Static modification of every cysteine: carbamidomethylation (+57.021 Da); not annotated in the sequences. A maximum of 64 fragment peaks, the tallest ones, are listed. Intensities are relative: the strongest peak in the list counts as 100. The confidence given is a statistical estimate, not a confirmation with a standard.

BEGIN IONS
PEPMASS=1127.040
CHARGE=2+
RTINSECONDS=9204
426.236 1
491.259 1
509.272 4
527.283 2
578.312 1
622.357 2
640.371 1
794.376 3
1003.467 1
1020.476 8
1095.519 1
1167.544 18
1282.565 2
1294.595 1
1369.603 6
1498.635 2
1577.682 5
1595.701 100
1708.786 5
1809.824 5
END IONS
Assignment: GTATLTIPESDFPESEQQFR
Chance of being right: 0.99
Other possibilities: none
Elemental formula: C98H149N25O36; Matched intensity: 93%; From protein: SAG-related sequence SRS40D (TGRH88_044420, A0A7J6K1T8); Protein positions: 295-314
Marked peaks:
- 426.236: b5-H2O
- 527.283: b6-H2O
- 578.312: y4
- 640.371: b7-H2O
- 794.376: y6
- 1020.476: y8
- 1167.544: y9
- 1282.565: y10
- 1369.603: y11
- 1498.635: y12
- 1577.682: y13-H2O
- 1595.701: y13
- 1708.786: y14
- 1809.824: y15

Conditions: The study covers Homo sapiens and Toxoplasma gondii RH. Conditions of this sample: strain: RH AP2XII-1 mAID / AP2XI-2 mAID; material: infected human foreskin fibroblast cells; genotype: AP2XII-1 and AP2XI-2 conditional double knockdown (auxin-inducible degron); treatment: indole-3-acetic acid (AP2 depletion); time: 48 h; medium: DMEM with 10% fetal bovine serum. The sample was digested using trypsin. The spectra were recorded on Q Exactive HF.